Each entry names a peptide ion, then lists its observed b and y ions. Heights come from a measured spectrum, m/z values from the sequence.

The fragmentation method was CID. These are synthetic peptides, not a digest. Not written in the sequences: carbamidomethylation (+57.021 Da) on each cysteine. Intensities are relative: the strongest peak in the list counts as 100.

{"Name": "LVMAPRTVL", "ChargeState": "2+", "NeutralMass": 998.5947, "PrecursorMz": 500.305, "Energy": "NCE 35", "peaks": [[787.449,100,"y7"],[585.372,49,"y5"],[213.160,34,"b2"],[434.757,32,"b8++"],[394.228,31,"y7++"],[656.409,30,"y6"],[415.237,24,"b4"],[443.763,24,"y8++"],[344.200,13,"b3"],[868.507,8,"b8"],[385.223,3,"b7++"],[293.190,2,"y5++"],[328.708,2,"y6++"],[488.319,2,"y4"],[769.439,2,"b7"],[886.518,2,"y8"]]}

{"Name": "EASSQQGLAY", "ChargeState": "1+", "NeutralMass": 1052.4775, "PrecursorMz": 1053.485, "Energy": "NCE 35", "peaks": [[872.411,100,"b9"],[801.374,56,"b8"],[766.373,26,"y7"],[551.282,19,"y5"],[631.268,11,"b6"],[679.341,8,"y6"],[853.405,8,"y8"],[688.290,4,"b7"],[503.210,3,"b5"],[366.202,1,"y3"]]}

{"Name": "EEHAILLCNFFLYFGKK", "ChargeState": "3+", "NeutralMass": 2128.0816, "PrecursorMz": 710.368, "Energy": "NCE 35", "peaks": [[831.957,100,"y13++"],[867.476,88,"y14++"],[775.415,84,"y12++"],[902.513,66,"y7"],[755.445,45,"y6"],[642.361,36,"y5"],[662.331,28,"y10++"],[718.873,26,"y11++"],[378.226,25,"y6++"],[693.357,21,"b6"],[936.005,19,"y15++"],[1049.582,18,"y8"],[1163.625,15,"y9"],[479.298,13,"y4"],[525.295,12,"y8++"],[687.829,11,"b11++"],[582.316,10,"y9++"],[451.760,9,"y7++"],[580.273,9,"b5"],[614.295,9,"b10++"],[467.188,8,"b4"],[806.441,8,"b7"],[396.151,7,"b3"],[991.995,7,"b16++"],[332.229,6,"y3"],[275.208,4,"y2"],[1000.527,4,"y16++"],[1080.514,4,"b9"],[1323.655,4,"y10"],[927.948,3,"b15++"],[966.471,3,"b8"],[1227.583,3,"b10"],[403.724,2,"b7++"],[483.739,2,"b8++"],[540.761,2,"b9++"],[744.371,2,"b12++"],[899.437,2,"b14++"],[234.098,1,"b4++"],[259.092,1,"b2"],[825.903,1,"b13++"]]}

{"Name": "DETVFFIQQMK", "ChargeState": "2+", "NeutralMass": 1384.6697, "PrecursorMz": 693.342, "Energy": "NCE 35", "peaks": [[941.491,100,"y7"],[534.270,63,"y4"],[794.423,63,"y6"],[647.354,40,"y5"],[445.193,37,"b4"],[406.212,36,"y3"],[592.261,35,"b5"],[852.414,32,"b7"],[346.124,28,"b3"],[739.330,22,"b6"],[980.472,16,"b8"],[245.077,15,"b2"],[278.153,11,"y2"],[1040.560,9,"y8"],[1239.571,6,"b10"],[471.249,5,"y7++"],[571.307,5,"y9++"],[1108.531,4,"b9"],[1141.607,4,"y9"],[397.715,3,"y6++"],[520.784,3,"y8++"],[635.829,3,"y10++"]]}

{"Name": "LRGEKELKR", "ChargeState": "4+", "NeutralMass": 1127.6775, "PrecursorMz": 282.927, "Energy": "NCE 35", "peaks": [[208.653,100,"y3++"],[339.205,46,"y8+++"],[357.201,46,"b6++"],[303.214,14,"y2"],[175.119,12,"y1"],[337.221,6,"y5++"],[430.253,5,"y7++"],[270.192,4,"b2"],[318.863,3,"b8+++"],[327.214,3,"b3"],[456.257,3,"b4"],[195.455,2,"b5+++"],[292.679,2,"b5++"],[413.743,2,"b7++"],[416.298,2,"y3"],[101.743,1,"y2+++"]]}

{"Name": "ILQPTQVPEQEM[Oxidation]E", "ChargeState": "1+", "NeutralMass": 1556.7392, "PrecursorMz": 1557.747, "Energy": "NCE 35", "peaks": [[778.292,100,"y6"],[1203.520,52,"y10"],[780.461,16,"b7"],[877.361,12,"y7"],[1331.578,10,"y11"],[1134.615,7,"b10"],[1263.658,7,"b11"],[1410.693,6,"b12"],[1005.419,4,"y8"],[1006.557,2,"b9"]]}

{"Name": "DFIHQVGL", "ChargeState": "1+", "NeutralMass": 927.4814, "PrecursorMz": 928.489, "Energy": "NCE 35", "peaks": [[740.373,100,"b6"],[641.304,55,"b5"],[797.394,21,"b7"],[513.246,15,"b4"],[553.309,15,"y5"],[813.462,4,"y7"],[666.393,3,"y6"],[376.187,1,"b3"],[416.250,1,"y4"]]}

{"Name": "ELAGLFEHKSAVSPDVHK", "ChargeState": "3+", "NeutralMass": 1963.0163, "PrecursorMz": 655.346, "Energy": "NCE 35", "peaks": [[861.452,100,"y16++"],[740.881,63,"y13++"],[791.399,51,"b15++"],[825.934,49,"y15++"],[383.240,43,"y3"],[781.420,40,"y7"],[682.352,37,"y6"],[909.463,37,"b17++"],[852.457,31,"y8"],[534.296,29,"y10++"],[592.309,29,"b11++"],[602.825,29,"y11++"],[595.320,26,"y5"],[641.843,23,"b12++"],[797.423,23,"y14++"],[685.359,20,"b13++"],[939.489,20,"y9"],[556.790,14,"b10++"],[667.347,14,"y12++"],[243.134,11,"b2"],[470.248,11,"y9++"],[484.277,11,"b5"],[284.172,9,"y2"],[426.732,9,"y8++"],[840.933,9,"b16++"],[314.171,6,"b3"],[498.267,6,"y4"],[631.345,6,"b6"],[733.886,6,"b14++"],[897.446,6,"b8"],[917.994,6,"y17++"],[371.193,3,"b4"],[760.388,3,"b7"],[1025.542,3,"b9"]]}

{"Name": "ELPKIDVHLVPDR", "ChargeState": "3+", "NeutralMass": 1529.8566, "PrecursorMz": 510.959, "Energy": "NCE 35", "peaks": [[418.243,100,"y7++"],[644.872,69,"y11++"],[696.393,30,"b6"],[678.880,22,"b12++"],[599.351,18,"y5"],[475.756,15,"y8++"],[466.764,13,"b8++"],[387.199,12,"y3"],[486.267,12,"y4"],[368.709,9,"y6++"],[468.282,9,"b4"],[572.840,6,"b10++"],[621.366,6,"b11++"],[523.306,5,"b9++"],[532.298,5,"y9++"],[701.414,5,"y12++"],[175.119,4,"y1"],[243.134,3,"b2"],[243.637,2,"y4++"],[398.234,2,"b7++"],[596.346,2,"y10++"]]}

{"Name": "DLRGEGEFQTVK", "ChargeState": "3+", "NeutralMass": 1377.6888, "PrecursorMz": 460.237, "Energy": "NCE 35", "peaks": [[622.356,100,"y5"],[379.177,69,"b7++"],[311.682,50,"y5++"],[475.287,36,"y4"],[575.796,36,"y10++"],[571.283,33,"b5"],[567.265,31,"b10++"],[757.348,31,"b7"],[347.229,24,"y3"],[442.241,14,"b4"],[628.305,14,"b6"],[452.712,12,"b8++"],[616.799,12,"b11++"],[286.145,11,"b5++"],[404.714,11,"y7++"],[229.118,9,"b2"],[147.113,8,"y1"],[516.741,8,"b9++"],[314.656,7,"b6++"],[808.420,6,"y7"],[246.181,5,"y2"],[385.219,5,"b3"],[751.398,4,"y6"],[497.746,3,"y9++"],[904.416,2,"b8"],[238.147,1,"y4++"],[376.203,1,"y6++"],[632.338,1,"y11++"]]}

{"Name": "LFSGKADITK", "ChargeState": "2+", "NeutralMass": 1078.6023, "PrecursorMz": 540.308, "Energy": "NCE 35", "peaks": [[533.308,100,"b5"],[467.256,26,"b9++"],[476.271,23,"y4"],[819.457,23,"y8"],[361.245,16,"y3"],[410.232,12,"y8++"],[261.160,11,"b2"],[719.372,9,"b7"],[483.766,7,"y9++"],[732.425,5,"y7"],[248.160,4,"y2"],[547.309,4,"y5"],[675.404,3,"y6"],[832.456,3,"b8"],[933.504,3,"b9"],[348.192,2,"b3"],[360.190,2,"b7++"],[366.716,2,"y7++"],[604.345,2,"b6"],[416.732,1,"b8++"]]}

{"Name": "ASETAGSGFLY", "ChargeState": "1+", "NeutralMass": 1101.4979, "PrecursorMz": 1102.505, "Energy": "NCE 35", "peaks": [[921.431,100,"b10"],[808.347,37,"b9"],[643.309,31,"y6"],[586.287,15,"y5"],[714.346,12,"y7"],[815.393,12,"y8"],[604.257,11,"b7"],[661.279,6,"b8"],[442.234,5,"y3"],[460.204,5,"b5"],[944.436,5,"y9"],[499.255,3,"y4"],[389.167,2,"b4"]]}